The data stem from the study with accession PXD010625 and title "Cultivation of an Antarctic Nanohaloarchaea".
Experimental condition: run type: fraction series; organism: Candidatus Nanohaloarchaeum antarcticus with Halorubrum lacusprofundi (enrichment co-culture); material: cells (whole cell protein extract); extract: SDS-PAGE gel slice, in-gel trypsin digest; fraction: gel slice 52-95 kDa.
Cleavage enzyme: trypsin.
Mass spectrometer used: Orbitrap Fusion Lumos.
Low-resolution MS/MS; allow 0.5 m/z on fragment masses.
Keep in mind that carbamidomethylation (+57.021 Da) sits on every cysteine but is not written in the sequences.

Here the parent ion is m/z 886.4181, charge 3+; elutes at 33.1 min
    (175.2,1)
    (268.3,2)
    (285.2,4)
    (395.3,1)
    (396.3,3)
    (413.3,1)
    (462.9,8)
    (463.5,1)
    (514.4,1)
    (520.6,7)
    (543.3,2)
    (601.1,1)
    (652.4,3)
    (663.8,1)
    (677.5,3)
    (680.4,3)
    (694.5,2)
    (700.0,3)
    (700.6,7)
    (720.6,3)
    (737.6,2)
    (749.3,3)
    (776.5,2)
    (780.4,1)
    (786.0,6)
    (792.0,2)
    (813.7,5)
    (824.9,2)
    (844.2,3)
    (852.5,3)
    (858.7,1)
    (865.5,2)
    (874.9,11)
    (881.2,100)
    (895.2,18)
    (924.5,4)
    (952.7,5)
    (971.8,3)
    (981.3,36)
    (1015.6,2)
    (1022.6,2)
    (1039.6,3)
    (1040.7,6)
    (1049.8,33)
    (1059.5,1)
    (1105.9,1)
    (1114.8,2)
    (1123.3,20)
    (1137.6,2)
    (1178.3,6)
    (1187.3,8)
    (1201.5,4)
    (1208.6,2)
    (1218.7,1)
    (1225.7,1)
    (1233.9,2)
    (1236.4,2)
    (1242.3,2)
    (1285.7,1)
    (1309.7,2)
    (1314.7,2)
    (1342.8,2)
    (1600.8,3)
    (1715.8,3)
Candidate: QGVQFHGDYGELTADDMVYSIRR
Match probability: 0.99
Molecular formula: C115H173N33O38S
Calculated monoisotopic mass: 2656.2340 Da
Mass error: -0.6 ppm
Intensity explained: 50%
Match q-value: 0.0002
What each peak is: 694.5 y5, 924.5 y7, 462.9 y7²⁺, 1039.6 y8, 520.6 y8²⁺, 720.6 y12²⁺, 813.7 y14²⁺, 895.2 y15²⁺, 952.7 y16²⁺, 981.3 y17²⁺, 1049.8 y18²⁺, 1123.3 y19²⁺, 749.3 y19³⁺, 1187.3 y20²⁺, 824.9 y21³⁺, 285.2 b3, 677.5 y5-NH3, 1137.6 y9-NH3, 1208.6 y10-NH3, 1309.7 y11-NH3, 396.3 b4-NH3, 680.4 b6-NH3, 852.5 b8-NH3, 1201.5 b11-NH3, 1314.7 b12-NH3, 1600.8 b15-H2O, 1715.8 b16-H2O